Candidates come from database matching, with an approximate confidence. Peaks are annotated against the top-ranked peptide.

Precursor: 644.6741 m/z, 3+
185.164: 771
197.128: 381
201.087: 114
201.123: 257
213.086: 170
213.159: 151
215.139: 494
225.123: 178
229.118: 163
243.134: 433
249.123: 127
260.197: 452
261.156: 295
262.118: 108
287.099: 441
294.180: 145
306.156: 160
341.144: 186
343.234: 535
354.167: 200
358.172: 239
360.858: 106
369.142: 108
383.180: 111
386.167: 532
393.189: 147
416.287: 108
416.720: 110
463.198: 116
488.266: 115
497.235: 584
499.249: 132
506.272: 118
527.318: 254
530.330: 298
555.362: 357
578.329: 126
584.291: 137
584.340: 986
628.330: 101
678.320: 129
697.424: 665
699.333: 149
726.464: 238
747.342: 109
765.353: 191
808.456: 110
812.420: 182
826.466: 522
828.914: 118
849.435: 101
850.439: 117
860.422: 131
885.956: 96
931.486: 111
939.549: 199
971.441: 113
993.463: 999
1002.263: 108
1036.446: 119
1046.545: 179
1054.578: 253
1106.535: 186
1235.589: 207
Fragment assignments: y3+ = 343.234, y5+ = 527.318, y6+ = 584.340, y7+ = 697.424, y8+ = 826.466, y9+ = 939.549, y10+ = 1054.578, b3+ = 306.156, b4+ = 393.189, b5+ = 506.272, b7+ = 678.320, b8+ = 765.353, b8++ = 383.180, b10+ = 993.463, b10++ = 497.235, b12+ = 1235.589, y8-H2O+ = 808.456, b5-H2O+ = 488.266, b8-H2O+ = 747.342, b9-H2O+ = 860.422, int(PV) = 197.128, int(SL) = 201.123, int(IE-CO) = 215.139, int(IE-H2O) = 225.123, int(LD) = 229.118, int(IE) = 243.134
Sequence: PAHSLGDSLDIELGPSPVK 99%
Modifications: none
Precursor error: +0.2 ppm
Bonds covered: 12 of 18
Protein: arsenite-transporting ATPase (CT0980, Q8KDR5)
Organism: Chlorobaculum tepidum
Specificity: one end was not made by the enzyme

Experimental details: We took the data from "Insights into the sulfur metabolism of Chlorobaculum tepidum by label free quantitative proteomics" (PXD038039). Species of origin: Chlorobaculum tepidum TLS. Digestion of the proteins employed trypsin. Fragmentation mode: HCD.